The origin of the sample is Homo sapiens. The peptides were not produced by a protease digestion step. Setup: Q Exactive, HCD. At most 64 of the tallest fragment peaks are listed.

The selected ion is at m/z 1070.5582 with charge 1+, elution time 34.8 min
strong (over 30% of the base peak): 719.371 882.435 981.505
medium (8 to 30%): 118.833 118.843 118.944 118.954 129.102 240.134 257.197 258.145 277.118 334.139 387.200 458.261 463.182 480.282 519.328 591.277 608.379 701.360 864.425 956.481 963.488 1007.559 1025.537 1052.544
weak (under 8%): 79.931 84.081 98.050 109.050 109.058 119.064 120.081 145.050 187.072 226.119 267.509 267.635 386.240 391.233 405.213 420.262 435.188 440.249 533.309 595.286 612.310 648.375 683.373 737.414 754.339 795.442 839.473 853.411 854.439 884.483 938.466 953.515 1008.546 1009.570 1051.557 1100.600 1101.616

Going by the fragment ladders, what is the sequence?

At charge 1+, a precursor m/z of 1070.5582 gives a neutral mass of 1069.551 Da.

Reading the y ions from the C-terminus, with water plus a proton (19.018) as the start:
y? 480.282: +461.264 = a gap, left open
y? 608.379: +128.097 = K
y? 737.414: +129.035 = E
y? 884.483: +147.069 = F
Beyond the last y ion, up to the whole peptide (MH+): 186.08 = a gap that may be W, or A + D, or E + G (this step gives no order)

b series from the N-terminal end, starting value H+ (1.007):
b? 187.072: +186.065 = a gap that may be W, or A + D, or E + G (this step gives no order)
b? 334.139: +147.067 = F
b? 463.182: +129.043 = E
b? 591.277: +128.095 = K
b? 719.371: +128.094 = K
b? 882.435: +163.064 = Y
b? 981.505: +99.070 = V
Whole peptide (MH+, less water) minus the last b ion: 71.04 = A

These steps get as far as <gap 186.065>FEKKYVA, leaving the gaps open.

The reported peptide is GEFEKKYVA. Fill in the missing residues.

Gap 186.065 -> GE (186.064)
The peptide's calculated mass is 1069.544 Da.

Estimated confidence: 90%
Peak labels:
480.282,y4
608.379,y5
737.414,y6
884.483,y7
187.072,b2
334.139,b3
463.182,b4
591.277,b5
719.371,b6
882.435,b7
981.505,b8
701.360,b6-H2O
864.425,b7-H2O
963.488,b8-H2O
435.188,a4
854.439,a7
953.515,a8
1052.544,p-H2O
240.134,int(EK-H2O)
257.197,int(KK)
258.145,int(EK)
277.118,int(EF)
386.240,int(EKK)
387.200,int(FEK-H2O)
391.233,int(KYV)
405.213,int(FEK)
420.262,int(KKY)
519.328,int(KKYV)
533.309,int(FEKK)
84.081,imm(K-NH3)
120.081,imm(F)